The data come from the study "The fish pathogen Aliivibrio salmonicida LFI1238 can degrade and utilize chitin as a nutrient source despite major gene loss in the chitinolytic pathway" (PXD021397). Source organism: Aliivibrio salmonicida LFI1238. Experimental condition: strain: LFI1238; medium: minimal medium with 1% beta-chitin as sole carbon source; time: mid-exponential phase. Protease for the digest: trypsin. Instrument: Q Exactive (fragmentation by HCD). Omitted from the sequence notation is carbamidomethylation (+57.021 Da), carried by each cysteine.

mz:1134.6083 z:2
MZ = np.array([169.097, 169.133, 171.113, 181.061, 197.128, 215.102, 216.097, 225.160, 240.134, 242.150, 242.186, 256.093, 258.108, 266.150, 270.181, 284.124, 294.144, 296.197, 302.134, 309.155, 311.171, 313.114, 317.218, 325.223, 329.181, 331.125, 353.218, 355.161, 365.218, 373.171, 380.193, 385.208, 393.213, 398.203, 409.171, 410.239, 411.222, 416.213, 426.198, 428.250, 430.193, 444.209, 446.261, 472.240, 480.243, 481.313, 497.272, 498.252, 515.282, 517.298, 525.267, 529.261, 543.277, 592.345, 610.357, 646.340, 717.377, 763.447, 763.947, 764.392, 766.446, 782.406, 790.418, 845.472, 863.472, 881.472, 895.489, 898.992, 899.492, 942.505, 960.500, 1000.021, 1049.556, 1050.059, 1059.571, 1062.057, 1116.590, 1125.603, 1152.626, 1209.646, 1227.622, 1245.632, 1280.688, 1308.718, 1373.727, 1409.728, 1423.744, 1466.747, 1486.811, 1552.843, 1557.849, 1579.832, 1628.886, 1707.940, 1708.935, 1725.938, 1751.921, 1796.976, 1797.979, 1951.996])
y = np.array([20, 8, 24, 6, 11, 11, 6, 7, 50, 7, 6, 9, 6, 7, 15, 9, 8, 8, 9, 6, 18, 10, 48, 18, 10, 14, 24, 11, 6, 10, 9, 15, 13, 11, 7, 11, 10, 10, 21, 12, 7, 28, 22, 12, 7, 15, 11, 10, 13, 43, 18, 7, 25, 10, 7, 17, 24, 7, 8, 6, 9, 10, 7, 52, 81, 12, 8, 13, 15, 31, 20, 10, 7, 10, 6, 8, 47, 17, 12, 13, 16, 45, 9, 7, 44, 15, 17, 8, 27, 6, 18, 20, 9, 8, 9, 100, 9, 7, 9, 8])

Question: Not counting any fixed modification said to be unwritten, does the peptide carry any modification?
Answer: Nope.

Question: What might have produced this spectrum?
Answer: GLVDSAPAALKEGVDKAEAEGLK
Confidence: 99%

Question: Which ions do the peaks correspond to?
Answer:
317.22 y3 +GLK
446.26 y4 +E
517.30 y5 +A
646.34 y6 +E
717.38 y7 +A
845.47 y8 +K
960.50 y9 +D
1059.57 y10 +V
1116.59 y11 +G
1245.63 y12 +E
1373.73 y13 +K
1486.81 y14 +L
1557.85 y15 +A
1628.89 y16 +A
1725.94 y17 +P
863.47 y17²⁺
1796.98 y18 +A
898.99 y18²⁺
942.51 y19²⁺ +S
1000.02 y20²⁺ +D
1049.56 y21²⁺ +V
171.11 b2 +GL
270.18 b3 +V
385.21 b4 +D
472.24 b5 +S
543.28 b6 +A
782.41 b9 +PAA
895.49 b10 +L
1152.63 b12 +KE
1209.65 b13 +G
1308.72 b14 +V
1423.74 b15 +D
1751.92 b18 +KAE
1952.00 b20 +AE
428.25 y4-H2O
1227.62 y12-H2O
1707.94 y17-H2O
525.27 b6-H2O
764.39 b9-H2O
242.19 a3
515.28 a6
1125.60 parent-H2O²⁺
169.10 internal AP
215.10 internal VD
240.13 internal APA
258.11 internal AEG
284.12 internal VDS-H2O
302.13 internal VDS
311.17 internal APAA
329.18 internal KAE
353.22 internal PAAL
373.17 internal VDSA
444.21 internal DKAE
481.31 internal PAALK
610.36 internal PAALKE
899.49 y18²⁺ 13C
1050.06 y21²⁺ 13C
1708.94 y17-H2O 13C
1797.98 y18 13C

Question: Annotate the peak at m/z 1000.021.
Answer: m/z: 1000.021 | Ion: y20²⁺ | Description: the last 20 residues (DSAPAALKEGVDKAEAEGLK), charge 2+